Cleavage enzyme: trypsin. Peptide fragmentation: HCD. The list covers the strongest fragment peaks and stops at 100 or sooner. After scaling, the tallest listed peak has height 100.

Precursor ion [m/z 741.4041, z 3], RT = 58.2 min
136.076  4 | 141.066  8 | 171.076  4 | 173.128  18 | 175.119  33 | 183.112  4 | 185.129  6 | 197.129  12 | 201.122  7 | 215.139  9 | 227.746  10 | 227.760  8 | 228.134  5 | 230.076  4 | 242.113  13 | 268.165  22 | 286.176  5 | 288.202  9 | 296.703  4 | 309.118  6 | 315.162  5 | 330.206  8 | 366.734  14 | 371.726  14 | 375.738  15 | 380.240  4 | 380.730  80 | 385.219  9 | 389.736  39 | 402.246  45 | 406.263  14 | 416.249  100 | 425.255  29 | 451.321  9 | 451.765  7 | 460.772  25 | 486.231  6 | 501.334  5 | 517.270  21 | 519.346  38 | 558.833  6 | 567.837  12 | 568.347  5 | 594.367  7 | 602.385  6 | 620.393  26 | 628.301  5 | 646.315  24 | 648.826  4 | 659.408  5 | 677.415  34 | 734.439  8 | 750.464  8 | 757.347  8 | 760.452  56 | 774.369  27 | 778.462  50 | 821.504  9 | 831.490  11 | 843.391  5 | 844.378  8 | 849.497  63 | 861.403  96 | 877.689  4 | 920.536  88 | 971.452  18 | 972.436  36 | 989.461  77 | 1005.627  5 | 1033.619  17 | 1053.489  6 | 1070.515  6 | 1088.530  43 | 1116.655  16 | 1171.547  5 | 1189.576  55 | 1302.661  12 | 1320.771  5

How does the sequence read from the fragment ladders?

In neutral form, the 3+ precursor at m/z 741.4041 has a mass of 2221.190 Da.

The y series is read from the C-terminus and starts from water plus a proton (19.018):
y1 175.119: +156.101 = R
y2 288.202: +113.083 = L/I
y3 402.246: +114.044 = N
y4 517.270: +115.024 = D
y5 646.315: +129.045 = E
y6 774.369: +128.054 = Q
y7 861.403: +87.034 = S
y8 989.461: +128.058 = Q
y9 1088.530: +99.069 = V
y10 1189.576: +101.046 = T
y11 1302.661: +113.085 = L/I
Step from the last y ion to MH+: 919.54 = unidentified residues

Stepping through the b ions from the N-terminus, beginning from a proton (1.007):
b1 406.263: +405.256 = T with the terminal +304.21
b2 519.346: +113.083 = L/I
b3 620.393: +101.047 = T
b4 677.415: +57.022 = G
b5 778.462: +101.047 = T
b6 849.497: +71.035 = A
b7 920.536: +71.039 = A
b8 1033.619: +113.083 = L/I

The peptide comes out as [TMTpro]-TLTGTAALTVQSQEDNLR, calculated mass 2221.187 Da. Note that the steps do not separate L from I.

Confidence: 99%
Ions assigned:
ion	m/z
int. TV-CO	173.13
y1	175.12
int. TV-H2O	183.11
int. AL	185.13
int. LT-H2O	197.13
int. TV	201.12
int. LT	215.14
int. VQ	228.13
int. DN	230.08
int. ALT-H2O	268.17
int. ALT	286.18
y2	288.20
y3-NH3	385.22
y3	402.25
b1	406.26
y8-H2O^2	486.23
b2-H2O	501.33
y4	517.27
b2	519.35
b3-H2O	602.39
b3	620.39
y5-H2O	628.30
y5	646.32
b4-H2O	659.41
b4	677.42
a5	750.46
y6-NH3	757.35
b5-H2O	760.45
y6	774.37
b5	778.46
a6	821.50
b6-H2O	831.49
y7-H2O	843.39
y7-NH3	844.38
b6	849.50
y7	861.40
b7	920.54
y8-H2O	971.45
y8-NH3	972.44
y8	989.46
a8	1005.63
b8	1033.62
y9-H2O	1070.52
y9	1088.53
b9-H2O	1116.66
y10	1189.58
y11	1302.66